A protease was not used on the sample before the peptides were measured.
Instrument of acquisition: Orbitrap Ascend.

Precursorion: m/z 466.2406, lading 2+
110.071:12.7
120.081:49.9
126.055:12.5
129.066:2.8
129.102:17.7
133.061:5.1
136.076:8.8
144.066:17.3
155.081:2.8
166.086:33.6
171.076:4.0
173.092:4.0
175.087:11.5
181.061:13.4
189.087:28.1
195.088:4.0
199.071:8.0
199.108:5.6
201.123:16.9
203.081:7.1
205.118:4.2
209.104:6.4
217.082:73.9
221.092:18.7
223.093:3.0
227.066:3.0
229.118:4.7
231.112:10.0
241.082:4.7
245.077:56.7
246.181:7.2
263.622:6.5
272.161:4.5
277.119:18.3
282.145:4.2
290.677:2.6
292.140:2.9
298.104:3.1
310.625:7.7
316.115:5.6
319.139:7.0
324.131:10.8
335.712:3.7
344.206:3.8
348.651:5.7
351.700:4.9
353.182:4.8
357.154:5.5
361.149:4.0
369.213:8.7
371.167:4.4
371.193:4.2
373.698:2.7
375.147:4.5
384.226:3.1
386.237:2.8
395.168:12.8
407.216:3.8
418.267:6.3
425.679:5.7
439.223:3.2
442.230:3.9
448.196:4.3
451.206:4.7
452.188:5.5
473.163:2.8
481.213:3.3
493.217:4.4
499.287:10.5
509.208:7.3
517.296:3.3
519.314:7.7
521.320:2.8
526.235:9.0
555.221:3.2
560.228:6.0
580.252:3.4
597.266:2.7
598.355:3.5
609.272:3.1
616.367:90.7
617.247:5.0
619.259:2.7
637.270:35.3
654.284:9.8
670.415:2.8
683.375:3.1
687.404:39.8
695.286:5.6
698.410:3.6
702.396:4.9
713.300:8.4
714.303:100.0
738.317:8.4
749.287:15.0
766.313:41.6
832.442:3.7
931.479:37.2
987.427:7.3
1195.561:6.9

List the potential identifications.
DEAPTTAKV
Confidence: very strong

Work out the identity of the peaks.
616.37 -> y6, 217.08 -> a2, 245.08 -> b2, 687.40 -> y7, 931.48 -> precursor, 201.12 -> y4-NH3++, 499.29 -> internal PTTAK, 519.31 -> y5, 246.18 -> y2, 418.27 -> y4, 316.12 -> b3, 371.19 -> internal APTT, 344.21 -> y7++, 598.36 -> y6-H2O, 298.10 -> b3-H2O, 227.07 -> b2-H2O

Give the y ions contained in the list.
y2, y4, y5, y6 and y7.

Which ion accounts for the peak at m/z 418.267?
m/z 418.267 is labelled y4, which refers to the last 4 residues (TAKV), charge 1+.

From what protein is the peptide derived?
PH and SEC7 domain-containing protein 4 (PSD4, Q8NDX1), residues 1026 to 1034.

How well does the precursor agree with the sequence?
That is an error of +0.9 ppm, since the calculated m/z is 466.2402.